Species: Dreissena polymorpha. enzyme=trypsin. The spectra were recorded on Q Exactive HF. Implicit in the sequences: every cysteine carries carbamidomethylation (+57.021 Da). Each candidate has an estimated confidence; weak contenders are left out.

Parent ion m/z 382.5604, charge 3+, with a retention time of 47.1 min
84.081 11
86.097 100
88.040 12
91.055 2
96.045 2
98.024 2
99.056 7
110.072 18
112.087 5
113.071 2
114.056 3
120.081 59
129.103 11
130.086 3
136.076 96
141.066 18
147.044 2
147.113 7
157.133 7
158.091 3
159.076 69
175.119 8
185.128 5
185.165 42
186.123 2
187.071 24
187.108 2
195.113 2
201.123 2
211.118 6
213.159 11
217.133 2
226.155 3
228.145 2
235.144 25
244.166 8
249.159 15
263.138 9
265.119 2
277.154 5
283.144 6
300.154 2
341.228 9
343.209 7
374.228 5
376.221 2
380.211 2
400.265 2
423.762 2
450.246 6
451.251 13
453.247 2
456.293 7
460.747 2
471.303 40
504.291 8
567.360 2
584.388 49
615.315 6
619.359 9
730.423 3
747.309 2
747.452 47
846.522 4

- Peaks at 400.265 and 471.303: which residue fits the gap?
  Measured gap 71.038 versus residue mass 71.037: a match to alanine (A).

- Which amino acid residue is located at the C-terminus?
  Lysine, i.e. K.

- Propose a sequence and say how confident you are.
  DALVYLARPK - 0.99

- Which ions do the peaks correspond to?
  y1 +K (147.113); y2 +P (244.166); y3 +R (400.265); y4 +A (471.303); y5 +L (584.388); y6 +Y (747.452); y6++ (374.228); y7 +V (846.522); y7++ (423.762); b2 +DA (187.071); b3 +L (300.154); y1-H2O (129.103); y1-NH3 (130.086); y2-H2O (226.155); y5-NH3 (567.360); y6-NH3 (730.423); a1 (88.040); a2 (159.076); internal-AL-CO (157.133); internal-AL (185.128); internal-LV-CO (185.165); internal-LV (213.159); internal-AR (228.145); internal-VY-CO (235.144); internal-YL-CO (249.159); internal-VY (263.138); internal-YL (277.154); internal-LAR (341.228); internal-LVY (376.221); internal-YLAR (504.291); imm. K-NH3 (84.081); imm. L/I (86.097); imm. R-NH3 (112.087); imm. Y (136.076)

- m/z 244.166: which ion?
  Ion y2 is the peak at m/z 244.166: the last 2 residues (PK), charge 1+.

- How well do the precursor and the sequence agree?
  Error in ppm: -0.9 (calculated m/z 382.5608).